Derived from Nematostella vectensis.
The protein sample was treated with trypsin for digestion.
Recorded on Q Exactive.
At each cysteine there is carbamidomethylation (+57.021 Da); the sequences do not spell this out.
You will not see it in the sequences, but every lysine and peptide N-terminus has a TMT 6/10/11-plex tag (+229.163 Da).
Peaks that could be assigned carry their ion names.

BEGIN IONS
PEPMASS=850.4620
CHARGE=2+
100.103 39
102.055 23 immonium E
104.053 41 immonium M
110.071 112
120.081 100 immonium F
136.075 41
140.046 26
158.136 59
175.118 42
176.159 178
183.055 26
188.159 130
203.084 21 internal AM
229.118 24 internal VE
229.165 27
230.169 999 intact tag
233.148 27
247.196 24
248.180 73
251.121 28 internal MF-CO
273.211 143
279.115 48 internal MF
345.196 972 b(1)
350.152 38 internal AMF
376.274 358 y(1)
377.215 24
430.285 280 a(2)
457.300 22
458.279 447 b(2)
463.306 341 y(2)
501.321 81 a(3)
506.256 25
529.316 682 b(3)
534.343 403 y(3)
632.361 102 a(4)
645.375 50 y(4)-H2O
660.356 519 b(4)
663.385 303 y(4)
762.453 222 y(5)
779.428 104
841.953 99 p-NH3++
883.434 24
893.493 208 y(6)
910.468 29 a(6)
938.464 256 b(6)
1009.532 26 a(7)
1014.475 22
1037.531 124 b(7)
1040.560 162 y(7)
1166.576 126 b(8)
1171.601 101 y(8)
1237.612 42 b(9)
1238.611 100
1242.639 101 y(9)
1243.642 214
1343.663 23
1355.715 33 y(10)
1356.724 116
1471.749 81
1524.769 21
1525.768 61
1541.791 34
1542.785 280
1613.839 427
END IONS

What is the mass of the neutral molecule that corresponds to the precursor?
First m/z − 1.00728, then × 2: 1698.909 Da.

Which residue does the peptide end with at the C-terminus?
Lysine (K).

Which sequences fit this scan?
DIAMFMVEASK
Reliability: very high

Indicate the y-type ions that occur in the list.
y1, y2, y3, y4, y5, y6, y7, y8, y9 and y10.

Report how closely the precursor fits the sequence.
With a calculated m/z of 850.4618, the error comes to +0.2 ppm.

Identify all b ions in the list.
b1, b2, b3, b4, b6, b7, b8 and b9.